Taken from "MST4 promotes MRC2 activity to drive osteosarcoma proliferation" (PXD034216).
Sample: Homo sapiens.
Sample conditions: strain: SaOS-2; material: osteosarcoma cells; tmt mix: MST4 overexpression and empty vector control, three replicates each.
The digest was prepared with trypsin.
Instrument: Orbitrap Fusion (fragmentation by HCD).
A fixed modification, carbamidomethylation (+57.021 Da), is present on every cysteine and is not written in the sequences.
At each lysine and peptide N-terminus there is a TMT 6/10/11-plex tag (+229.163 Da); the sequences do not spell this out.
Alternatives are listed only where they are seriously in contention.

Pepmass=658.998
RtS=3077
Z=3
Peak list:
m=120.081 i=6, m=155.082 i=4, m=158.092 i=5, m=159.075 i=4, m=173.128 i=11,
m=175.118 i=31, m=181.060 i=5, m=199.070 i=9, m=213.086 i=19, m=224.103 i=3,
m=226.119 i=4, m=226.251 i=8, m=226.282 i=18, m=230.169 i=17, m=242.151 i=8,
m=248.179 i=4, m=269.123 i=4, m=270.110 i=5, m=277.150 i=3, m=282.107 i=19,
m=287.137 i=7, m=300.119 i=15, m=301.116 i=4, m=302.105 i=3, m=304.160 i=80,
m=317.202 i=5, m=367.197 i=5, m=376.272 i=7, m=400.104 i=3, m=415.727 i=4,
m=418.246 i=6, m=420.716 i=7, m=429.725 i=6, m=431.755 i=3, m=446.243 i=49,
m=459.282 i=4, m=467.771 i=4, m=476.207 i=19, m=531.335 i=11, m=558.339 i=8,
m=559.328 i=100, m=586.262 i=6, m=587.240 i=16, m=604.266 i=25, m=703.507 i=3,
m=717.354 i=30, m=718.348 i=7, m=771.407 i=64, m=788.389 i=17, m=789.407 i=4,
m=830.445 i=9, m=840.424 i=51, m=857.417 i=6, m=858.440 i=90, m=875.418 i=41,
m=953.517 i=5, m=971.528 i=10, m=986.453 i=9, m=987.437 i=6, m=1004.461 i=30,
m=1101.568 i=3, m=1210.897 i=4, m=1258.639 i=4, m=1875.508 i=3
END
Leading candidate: SELPDSIESALQGDER
Certainty: secure
Modifications: only the fixed ones | Formula: C79[13C]4H136N21[15N]O33 | Monoisotopic mass: 1973.9745 Da | Share of listed intensity explained: 83% | Backbone bonds with an ion: 13 of 15 | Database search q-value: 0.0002 | Organism: Homo sapiens | Residues the ladder does not order: P4-D5, G13-D14
What each peak is: y1-NH3 = 158.092; SA internal = 159.075; y1 = 175.118; PD internal = 213.086; cleaved tag = 230.169; LQ internal = 242.151; PDS-H2O internal = 282.107; y2-NH3 = 287.137; PDS internal = 300.119; QGD internal = 301.116; y2 = 304.160; b1 = 317.202; a2 = 418.246; b2 = 446.243; y4 = 476.207; a3 = 531.335; b3 = 559.328; y5-H2O = 586.262; y5-NH3 = 587.240; y5 = 604.266; y6 = 717.354; b5 = 771.407; y7 = 788.389; a6 = 830.445; b6-H2O = 840.424; y8-H2O = 857.417; b6 = 858.440; y8 = 875.418; b7-H2O = 953.517; b7 = 971.528; y9-H2O = 986.453; y9-NH3 = 987.437; y9 = 1004.461; b10 = 1258.639